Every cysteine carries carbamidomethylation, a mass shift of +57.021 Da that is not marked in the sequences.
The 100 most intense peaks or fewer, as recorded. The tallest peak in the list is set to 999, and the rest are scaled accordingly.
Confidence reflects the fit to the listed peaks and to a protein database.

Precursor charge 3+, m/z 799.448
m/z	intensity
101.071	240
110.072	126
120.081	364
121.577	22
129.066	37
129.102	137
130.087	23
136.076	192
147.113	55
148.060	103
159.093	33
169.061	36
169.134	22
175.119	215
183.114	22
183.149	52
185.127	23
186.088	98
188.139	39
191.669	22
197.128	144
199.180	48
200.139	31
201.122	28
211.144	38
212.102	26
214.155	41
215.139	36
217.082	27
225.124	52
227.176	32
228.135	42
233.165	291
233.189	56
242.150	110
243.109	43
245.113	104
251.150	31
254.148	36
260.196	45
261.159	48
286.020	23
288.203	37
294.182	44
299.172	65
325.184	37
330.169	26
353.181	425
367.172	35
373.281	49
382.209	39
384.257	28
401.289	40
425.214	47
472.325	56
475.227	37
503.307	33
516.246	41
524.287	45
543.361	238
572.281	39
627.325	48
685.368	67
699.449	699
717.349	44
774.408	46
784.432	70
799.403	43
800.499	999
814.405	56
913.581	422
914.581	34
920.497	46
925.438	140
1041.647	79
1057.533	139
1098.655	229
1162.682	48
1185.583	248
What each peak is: Imm-Q at 101.071, Imm-H at 110.072, Imm-F at 120.081, y1 at 175.119, int. SL-H2O at 183.114, int. AI at 185.127, int. GQ at 186.088, int. LT-H2O at 197.128, int. IL-CO at 199.180, int. SL at 201.122, int. QL-CO at 214.155, int. LT at 215.139, int. IL at 227.176, int. GVA at 228.135, a2 at 233.165, int. QL at 242.150, int. LH at 251.150, b2 at 261.159, y2 at 288.203, int. QLG at 299.172, y3-NH3 at 384.257, y3 at 401.289, int. SSLH at 425.214, y4 at 472.325, y5 at 543.361, b6 at 685.368, y7 at 699.449, b7 at 784.432, y9 at 913.581, y9+i at 914.581, y10 at 1041.647, b10 at 1057.533, y11 at 1098.655, b11 at 1185.583
Candidates, best first: {"IFSSLHVSGEQLGQLTGVAAILR": "firm"}
Formula: C107H178N30O32
Theoretical neutral mass: 2395.3223 Da
Intensity explained: 55%
Backbone bonds with an ion: 14 of 22
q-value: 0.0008
Protein: Protein pelota homolog (Pelo, Q80X73)
Taxon: Mus musculus
Observed mass: 2395.322 Da

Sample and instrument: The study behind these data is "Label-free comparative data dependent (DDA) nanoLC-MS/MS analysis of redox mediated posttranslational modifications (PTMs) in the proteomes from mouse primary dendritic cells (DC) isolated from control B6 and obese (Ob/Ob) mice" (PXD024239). In terms of species, the sample is from Mus musculus. Proteolysis: trypsin. Instrument of acquisition: Q Exactive HF.